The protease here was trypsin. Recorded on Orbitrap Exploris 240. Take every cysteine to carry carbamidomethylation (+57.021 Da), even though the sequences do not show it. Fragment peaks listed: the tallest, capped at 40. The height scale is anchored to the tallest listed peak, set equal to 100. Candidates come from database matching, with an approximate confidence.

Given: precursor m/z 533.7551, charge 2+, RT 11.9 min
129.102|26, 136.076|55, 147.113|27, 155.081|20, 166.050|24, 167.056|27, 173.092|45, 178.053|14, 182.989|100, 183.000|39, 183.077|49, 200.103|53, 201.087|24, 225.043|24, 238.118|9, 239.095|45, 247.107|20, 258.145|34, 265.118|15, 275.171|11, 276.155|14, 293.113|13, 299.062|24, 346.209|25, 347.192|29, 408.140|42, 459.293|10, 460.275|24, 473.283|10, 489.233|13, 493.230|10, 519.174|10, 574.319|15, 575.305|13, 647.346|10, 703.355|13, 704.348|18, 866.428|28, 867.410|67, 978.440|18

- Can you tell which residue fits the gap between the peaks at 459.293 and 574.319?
  Observed difference: 115.026. Matching residue: aspartate (D). Residue mass: 115.027.

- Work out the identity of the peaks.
  147.113 is y1; 275.171 is y2; 346.209 is y3; 459.293 is y4; 574.319 is y5; 866.428 is y7; 201.087 is b2; 129.102 is y1-H2O; 258.145 is y2-NH3; 978.440 is y8-NH3; 489.233 is y8-H2O^2; 183.077 is b2-H2O; 173.092 is a2; 408.140 is internal YED; 136.076 is Imm-Y

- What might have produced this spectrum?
  AEYEDLAQK (99%)

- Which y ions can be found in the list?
  y1, y2, y3, y4, y5 and y7.